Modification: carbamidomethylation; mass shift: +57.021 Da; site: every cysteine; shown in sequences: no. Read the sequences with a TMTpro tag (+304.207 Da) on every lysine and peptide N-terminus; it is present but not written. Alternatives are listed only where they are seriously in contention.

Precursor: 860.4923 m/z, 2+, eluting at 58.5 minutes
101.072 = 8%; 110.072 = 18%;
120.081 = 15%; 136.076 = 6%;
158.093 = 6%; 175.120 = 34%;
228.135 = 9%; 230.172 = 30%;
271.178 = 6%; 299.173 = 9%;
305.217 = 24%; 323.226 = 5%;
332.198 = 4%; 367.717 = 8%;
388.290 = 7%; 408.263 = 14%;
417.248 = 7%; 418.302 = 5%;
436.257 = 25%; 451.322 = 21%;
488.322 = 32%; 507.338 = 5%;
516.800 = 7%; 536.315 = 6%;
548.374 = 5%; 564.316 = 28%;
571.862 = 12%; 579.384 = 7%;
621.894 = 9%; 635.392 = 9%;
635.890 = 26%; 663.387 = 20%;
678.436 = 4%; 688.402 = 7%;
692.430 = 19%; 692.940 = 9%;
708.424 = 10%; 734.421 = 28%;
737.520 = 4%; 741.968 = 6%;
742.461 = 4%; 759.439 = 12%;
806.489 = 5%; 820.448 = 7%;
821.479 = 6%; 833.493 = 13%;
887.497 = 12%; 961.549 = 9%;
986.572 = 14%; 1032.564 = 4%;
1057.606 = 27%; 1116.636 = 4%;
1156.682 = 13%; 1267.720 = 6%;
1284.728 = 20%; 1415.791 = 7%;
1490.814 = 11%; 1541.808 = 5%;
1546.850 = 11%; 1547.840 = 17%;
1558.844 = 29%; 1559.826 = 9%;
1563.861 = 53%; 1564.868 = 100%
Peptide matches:
1) MQVAVQAAESLLR (almost certain)
PTMs: only the fixed ones | Chemical formula: C68[13C]7H131N19[15N]2O22S | Calculated monoisotopic mass: 1718.9674 Da | Error: +1.5 ppm | Matched intensity: 41% | Bonds covered: 9 of 12 | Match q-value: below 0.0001 | Protein's organism: Mus musculus
Matched peaks: y1 = 175.120, y4 = 488.322, y6 = 688.402, y7 = 759.439, y8 = 887.497, y9 = 986.572, y10 = 1057.606, y11 = 1156.682, y12 = 1284.728, b1 = 436.257, b2 = 564.316, b3 = 663.387, b4 = 734.421, b5 = 833.493, b6 = 961.549, y1-NH3 = 158.093, y2-NH3 = 271.178, a1 = 408.263, a2 = 536.315, a3 = 635.392, internal-QVA = 299.173, immonium Q = 101.072, whole tag = 305.217

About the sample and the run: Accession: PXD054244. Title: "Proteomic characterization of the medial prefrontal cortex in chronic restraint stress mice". Sampled organism(s): Mus musculus. Conditions of this sample: material: medial prefrontal cortex. The proteins were cleaved with trypsin. Acquisition was done on Orbitrap Fusion Lumos.